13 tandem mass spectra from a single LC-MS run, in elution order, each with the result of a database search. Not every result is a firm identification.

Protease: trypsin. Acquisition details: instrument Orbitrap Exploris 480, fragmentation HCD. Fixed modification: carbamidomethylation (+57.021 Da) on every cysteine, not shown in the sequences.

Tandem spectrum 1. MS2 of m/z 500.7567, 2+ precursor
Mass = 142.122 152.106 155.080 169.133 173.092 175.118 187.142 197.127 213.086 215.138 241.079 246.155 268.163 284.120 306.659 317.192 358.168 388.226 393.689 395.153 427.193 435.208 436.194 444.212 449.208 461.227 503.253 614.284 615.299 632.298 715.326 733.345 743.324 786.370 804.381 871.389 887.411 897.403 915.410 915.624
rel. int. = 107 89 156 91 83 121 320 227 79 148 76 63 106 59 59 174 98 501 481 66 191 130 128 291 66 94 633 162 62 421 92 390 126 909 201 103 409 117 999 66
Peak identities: 175.118 = y1 +R | 246.155 = y2 +A | 317.192 = y3 +A | 388.226 = y4 +A | 503.253 = y5 +D | 632.298 = y6 +E | 733.345 = y7 +T | 804.381 = y8 +A | 887.411 = y9 +T[Dehydrated] | 444.212 = y9++ | 197.127 = b2 +LT[Dehydrated] | 268.163 = b3 +A | 614.284 = y6-H2O | 715.326 = y7-H2O | 358.168 = y7-H2O++ | 786.370 = y8-H2O | 393.689 = y8-H2O++ | 435.208 = y9-H2O++ | 169.133 = a2 | 155.080 = internal-T[Dehydrated]A | 173.092 = internal-AT
Leading candidate: LT[Dehydrated]ATEDAAAR, low / LTAT[Dehydrated]EDAAAR, very low
Neutral mass: 999.499 Da

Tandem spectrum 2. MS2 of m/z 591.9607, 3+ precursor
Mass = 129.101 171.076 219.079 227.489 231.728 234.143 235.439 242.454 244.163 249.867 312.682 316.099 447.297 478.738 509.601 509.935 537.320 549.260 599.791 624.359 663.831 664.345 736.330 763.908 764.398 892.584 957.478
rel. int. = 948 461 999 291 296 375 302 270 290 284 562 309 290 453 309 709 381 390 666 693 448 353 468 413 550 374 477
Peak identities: 244.163 = y2 +PK | 537.320 = y4 +HR | 624.359 = y5 +S | 312.682 = y5++ | 599.791 = y11++ | 663.831 = y12++ +K | 763.908 = y14++ +SL | 509.601 = y14+++ | 129.101 = y1-H2O | 316.099 = b3-H2O | 219.079 = a2 | 509.935 = y14+++ isotope
Leading candidate: DMSLKDSGSDLSHRPK picked at isotope +1, fairly high
Mods: none | Molecular formula: C72H121N23O27S | Theoretical neutral mass: 1771.8523 Da | Bonds covered: 6 of 15 | Protein match: Histone acetyltransferase KAT7 (KAT7, O95251) | Neutral mass: 1772.860 Da (M+1 peak)

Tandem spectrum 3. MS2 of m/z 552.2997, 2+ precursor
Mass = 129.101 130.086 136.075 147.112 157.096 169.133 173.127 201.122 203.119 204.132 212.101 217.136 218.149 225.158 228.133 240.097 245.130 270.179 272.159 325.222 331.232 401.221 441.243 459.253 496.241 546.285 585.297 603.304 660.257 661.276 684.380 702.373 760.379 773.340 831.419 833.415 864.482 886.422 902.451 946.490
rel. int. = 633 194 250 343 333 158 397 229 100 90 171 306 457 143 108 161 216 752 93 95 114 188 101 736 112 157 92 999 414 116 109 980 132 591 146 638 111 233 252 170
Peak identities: 147.112 = y1 +K | 204.132 = y2 +G | 459.253 = y5 +PGT | 546.285 = y6 +S | 603.304 = y7 +G | 702.373 = y8 +V | 833.415 = y9 +M | 946.490 = y10 +L | 157.096 = b2 +GV | 270.179 = b3 +L | 401.221 = b4 +M | 130.086 = y1-NH3 | 441.243 = y5-H2O | 585.297 = y7-H2O | 129.101 = a2 | 217.136 = internal-LM-CO | 245.130 = internal-LM
Leading candidate: GVLMVGSPGTGK picked at isotope +1, high
Mods: none | Molecular formula: C47H83N13O15S | Theoretical neutral mass: 1101.5852 Da | Bonds covered: 8 of 11 | Neutral mass: 1102.585 Da (M+1 peak)

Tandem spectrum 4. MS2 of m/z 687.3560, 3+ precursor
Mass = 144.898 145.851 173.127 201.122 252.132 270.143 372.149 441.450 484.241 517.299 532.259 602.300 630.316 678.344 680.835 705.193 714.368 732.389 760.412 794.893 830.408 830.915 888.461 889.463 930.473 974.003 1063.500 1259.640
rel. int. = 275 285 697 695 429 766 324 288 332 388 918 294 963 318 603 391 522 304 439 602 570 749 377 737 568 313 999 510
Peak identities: 714.368 = y6 | 1063.500 = y9 +PHN[Deamidated] | 532.259 = y9++ | 1259.640 = y11 +PV | 630.316 = y11++ | 680.835 = y12++ +T | 794.893 = y14++ +DI | 830.408 = y15++ +A | 930.473 = y17++ +SI | 974.003 = y18++ +S | 201.122 = b2 +IS | 270.143 = b3-H2O | 173.127 = a2 | 830.915 = y15++ isotope
Leading candidate: ISSIADITPVPHN[Deamidated]GCRPPK, fairly high
Mods: deamidation on N13 | Molecular formula: C89H146N26O28S | Theoretical neutral mass: 2059.0521 Da | Bonds covered: 8 of 18 | Neutral mass: 2059.046 Da

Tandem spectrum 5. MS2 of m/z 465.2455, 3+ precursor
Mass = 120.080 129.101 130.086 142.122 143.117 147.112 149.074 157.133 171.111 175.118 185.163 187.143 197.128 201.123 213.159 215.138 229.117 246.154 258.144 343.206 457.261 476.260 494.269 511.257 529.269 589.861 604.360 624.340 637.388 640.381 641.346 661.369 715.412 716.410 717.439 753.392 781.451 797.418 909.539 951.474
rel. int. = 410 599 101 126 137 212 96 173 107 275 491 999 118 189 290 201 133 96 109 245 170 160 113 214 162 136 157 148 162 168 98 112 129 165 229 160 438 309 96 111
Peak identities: 175.118 = y1 +R | 246.154 = y2 +A | 343.206 = y3 +P | 511.257 = y5 +D[Dehydrated]A | 624.340 = y6 +L | 753.392 = y7 +E | 494.269 = b5 | 641.346 = b6 +F | 476.260 = b5-H2O | 157.133 = a2 | 120.080 = imm. F
Leading candidate: ALHTAFELD[Dehydrated]APAR, medium / ALHTAFE[Dehydrated]LDAPAR, very low
Neutral mass: 1392.715 Da

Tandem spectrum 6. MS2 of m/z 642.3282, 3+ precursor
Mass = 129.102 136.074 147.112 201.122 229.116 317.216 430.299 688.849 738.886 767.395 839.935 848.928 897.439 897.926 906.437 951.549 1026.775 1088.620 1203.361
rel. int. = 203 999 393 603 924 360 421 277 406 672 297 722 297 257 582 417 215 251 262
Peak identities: 147.112 = y1 +K | 317.216 = y3 +GI | 430.299 = y4 +I | 951.549 = y9 | 738.886 = y14++ | 767.395 = y15++ +G | 848.928 = y16++ +Y | 906.437 = y17++ +D | 229.116 = b2 +ID | 129.102 = y1-H2O | 897.439 = y17-H2O++ | 897.926 = y17-NH3++ | 201.122 = a2 | 136.074 = imm. Y
Leading candidate: IDYGTSEAHTTYGVIGIK, high
Mods: none | Molecular formula: C86H133N21O29 | Theoretical neutral mass: 1923.9578 Da | Bonds covered: 8 of 17 | Neutral mass: 1923.963 Da

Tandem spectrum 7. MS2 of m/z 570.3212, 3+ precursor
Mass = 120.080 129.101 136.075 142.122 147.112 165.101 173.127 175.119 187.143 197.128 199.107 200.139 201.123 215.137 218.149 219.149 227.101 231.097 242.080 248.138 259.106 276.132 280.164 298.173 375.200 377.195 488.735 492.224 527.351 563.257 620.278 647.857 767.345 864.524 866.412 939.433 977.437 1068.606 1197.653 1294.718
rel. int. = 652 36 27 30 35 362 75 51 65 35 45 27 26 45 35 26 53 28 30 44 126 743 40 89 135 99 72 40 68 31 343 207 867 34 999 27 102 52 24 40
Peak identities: 147.112 = y1 +K | 218.149 = y2 +A | 527.351 = y5 +PLV | 864.524 = y8 +TVH | 1068.606 = y10 +GF | 1197.653 = y11 +E | 647.857 = y12++ +P | 215.137 = b2 +IT | 129.101 = y1-H2O | 200.139 = y2-H2O | 201.123 = y2-NH3 | 197.128 = b2-H2O | 298.173 = b3-H2O | 187.143 = a2 | 120.080 = imm. F
Leading candidate: ITTVPEGFTVHPLVAK, fairly high
Mods: none | Molecular formula: C80H129N19O22 | Theoretical neutral mass: 1707.9560 Da | Bonds covered: 8 of 15 | Neutral mass: 1707.942 Da

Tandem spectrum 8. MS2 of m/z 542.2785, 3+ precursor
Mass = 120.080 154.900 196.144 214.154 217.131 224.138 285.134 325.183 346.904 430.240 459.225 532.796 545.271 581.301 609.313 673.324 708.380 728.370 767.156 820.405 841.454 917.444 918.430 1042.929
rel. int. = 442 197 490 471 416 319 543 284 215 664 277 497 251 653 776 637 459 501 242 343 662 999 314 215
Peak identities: 430.240 = y4 | 545.271 = y5 +N[Deamidated] | 673.324 = y6 +Q | 917.444 = y8 +PF | 459.225 = y8++ | 285.134 = b2 +HF | 609.313 = b5 +PLN | 708.380 = b6 +V | 325.183 = internal-PLN | 120.080 = imm. F
Leading candidate: HFPLNVPFQN[Deamidated]GPTR, high
Mods: deamidation on N10 | Molecular formula: C75H109N21O20 | Theoretical neutral mass: 1623.8158 Da | Bonds covered: 6 of 13 | Neutral mass: 1623.814 Da

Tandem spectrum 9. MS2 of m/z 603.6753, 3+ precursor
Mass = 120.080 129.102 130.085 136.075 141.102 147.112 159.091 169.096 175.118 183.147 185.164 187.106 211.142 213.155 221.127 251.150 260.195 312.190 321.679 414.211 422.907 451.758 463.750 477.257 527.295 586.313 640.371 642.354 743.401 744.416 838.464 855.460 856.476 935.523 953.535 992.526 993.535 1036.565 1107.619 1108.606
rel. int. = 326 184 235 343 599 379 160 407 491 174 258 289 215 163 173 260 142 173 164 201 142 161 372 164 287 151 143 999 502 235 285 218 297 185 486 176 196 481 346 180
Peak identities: 175.118 = y1 +R | 642.354 = y5 | 321.679 = y5++ | 743.401 = y6 +T | 856.476 = y7 +L | 953.535 = y8 +P | 251.150 = b2 +LH | 414.211 = b3 +Y | 527.295 = b4 +L | 640.371 = b5 +L | 855.460 = b7 +SQ | 838.464 = y7-H2O | 935.523 = y8-H2O | 183.147 = internal-PL-CO | 211.142 = internal-PL | 312.190 = internal-PLT | 136.075 = imm. Y
Leading candidate: LHYLLSQPLTPEQIR picked at isotope +1, high
Mods: none | Molecular formula: C83H134N22O23 | Theoretical neutral mass: 1806.9992 Da | Bonds covered: 9 of 14 | Neutral mass: 1808.004 Da (M+1 peak)

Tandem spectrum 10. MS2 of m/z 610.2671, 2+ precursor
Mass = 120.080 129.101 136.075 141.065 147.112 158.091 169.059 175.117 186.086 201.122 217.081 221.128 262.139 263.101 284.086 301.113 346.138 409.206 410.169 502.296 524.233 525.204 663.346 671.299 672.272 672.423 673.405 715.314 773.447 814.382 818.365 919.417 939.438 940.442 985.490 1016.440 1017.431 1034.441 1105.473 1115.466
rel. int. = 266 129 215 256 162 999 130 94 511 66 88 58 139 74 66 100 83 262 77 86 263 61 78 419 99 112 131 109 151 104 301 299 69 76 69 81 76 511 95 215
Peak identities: 147.112 = y1 +K | 262.139 = y2 +D | 409.206 = y3 +F | 524.233 = y4 +D | 671.299 = y5 +F | 818.365 = y6 +F | 919.417 = y7 +T | 1034.441 = y8 +D | 1105.473 = y9 +A | 186.086 = b2 +NA | 301.113 = b3 +D | 129.101 = y1-H2O | 1016.440 = y8-H2O | 169.059 = b2-NH3 | 284.086 = b3-NH3 | 158.091 = a2 | 217.081 = internal-DT | 263.101 = internal-FD | 410.169 = internal-FFD | 120.080 = imm. F
Leading candidate: NADTFFDFDK, high
Mods: none | Molecular formula: C56H74N12O19 | Theoretical neutral mass: 1218.5193 Da | Bonds covered: 9 of 9 | Neutral mass: 1218.520 Da

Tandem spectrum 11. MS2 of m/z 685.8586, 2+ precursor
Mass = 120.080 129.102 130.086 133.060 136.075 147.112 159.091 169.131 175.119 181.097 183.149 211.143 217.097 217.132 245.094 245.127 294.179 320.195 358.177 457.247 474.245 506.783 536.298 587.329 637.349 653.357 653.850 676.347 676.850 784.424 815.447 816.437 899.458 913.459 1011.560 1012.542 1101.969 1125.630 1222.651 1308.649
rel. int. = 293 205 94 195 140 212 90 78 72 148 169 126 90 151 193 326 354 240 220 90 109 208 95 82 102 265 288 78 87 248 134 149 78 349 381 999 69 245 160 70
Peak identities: 147.112 = y1 +K | 294.179 = y2 +F | 536.298 = y4 +EL | 637.349 = y5 +T | 784.424 = y6 +F | 913.459 = y7 +E | 1012.542 = y8 +V | 1125.630 = y9 +I | 1222.651 = y10 +P | 245.094 = b2 +M[Oxidation]P | 358.177 = b3 +I | 457.247 = b4 +V | 129.102 = y1-H2O | 130.086 = y1-NH3 | 181.097 = b2-CH4SO | 217.097 = a2 | 653.357 = prec-CH4SO++ | 676.347 = prec-H2O++ | 676.850 = prec-NH3++ | 183.149 = internal-PI-CO | 211.143 = internal-PI | 120.080 = imm. F
Leading candidate: M[Oxidation]PIVEFTELFK picked at isotope +1, high
Mods: oxidation on M1 | Molecular formula: C65H100N12O18S | Theoretical neutral mass: 1368.6999 Da | Bonds covered: 9 of 10 | Neutral mass: 1369.703 Da (M+1 peak)

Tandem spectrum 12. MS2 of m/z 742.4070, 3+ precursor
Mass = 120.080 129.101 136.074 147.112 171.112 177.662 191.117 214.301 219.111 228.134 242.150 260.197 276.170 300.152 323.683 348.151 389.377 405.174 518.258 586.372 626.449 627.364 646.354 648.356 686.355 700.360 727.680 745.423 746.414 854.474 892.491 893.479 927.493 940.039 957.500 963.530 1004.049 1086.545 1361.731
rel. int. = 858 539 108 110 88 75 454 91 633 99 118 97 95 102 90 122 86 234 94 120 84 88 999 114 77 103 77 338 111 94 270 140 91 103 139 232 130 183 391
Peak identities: none made
Leading candidate: not identified
Neutral mass: 2224.199 Da

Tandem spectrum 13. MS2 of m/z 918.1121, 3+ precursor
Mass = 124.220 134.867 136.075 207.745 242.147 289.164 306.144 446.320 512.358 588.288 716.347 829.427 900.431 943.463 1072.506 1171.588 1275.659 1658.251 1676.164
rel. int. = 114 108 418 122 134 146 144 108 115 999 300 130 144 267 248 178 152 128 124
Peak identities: 289.164 = y2 +NR | 588.288 = y5 +PAM | 716.347 = y6 +Q | 829.427 = y7 +L | 943.463 = y8 +N | 1072.506 = y9 +E | 1171.588 = y10 +V | 306.144 = b3 +AAY | 242.147 = internal-LQ | 136.075 = imm. Y
Leading candidate: AAYPFANNPYLQETVENLQPAMNR picked at isotope +1, fairly high
Mods: none | Molecular formula: C122H183N33O38S | Theoretical neutral mass: 2750.3122 Da | Bonds covered: 8 of 23 | Neutral mass: 2751.314 Da (M+1 peak)